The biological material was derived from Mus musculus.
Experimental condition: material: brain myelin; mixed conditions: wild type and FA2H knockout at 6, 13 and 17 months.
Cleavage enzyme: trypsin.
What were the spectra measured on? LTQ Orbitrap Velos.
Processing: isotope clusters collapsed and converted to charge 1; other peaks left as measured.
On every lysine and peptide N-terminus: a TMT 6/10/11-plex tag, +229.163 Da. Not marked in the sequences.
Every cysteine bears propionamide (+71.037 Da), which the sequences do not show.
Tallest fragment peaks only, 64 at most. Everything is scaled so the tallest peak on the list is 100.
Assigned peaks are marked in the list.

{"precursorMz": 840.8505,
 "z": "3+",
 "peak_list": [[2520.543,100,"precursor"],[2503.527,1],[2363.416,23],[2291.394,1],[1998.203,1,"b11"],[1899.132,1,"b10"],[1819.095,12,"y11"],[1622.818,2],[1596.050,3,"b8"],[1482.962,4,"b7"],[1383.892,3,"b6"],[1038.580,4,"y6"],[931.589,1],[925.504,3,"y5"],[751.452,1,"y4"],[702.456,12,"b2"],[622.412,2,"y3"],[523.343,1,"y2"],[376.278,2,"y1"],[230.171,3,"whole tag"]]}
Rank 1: KDPNKLVLCEVFK (almost certain, 99%)
Modified residues: only the fixed ones
Calculated mass: 2519.5321 Da
Explained intensity: 84%
Protein: Glutamine synthetase (Glul, P15105)
Order not fixed by the main ion series: K1-D2, P3-L6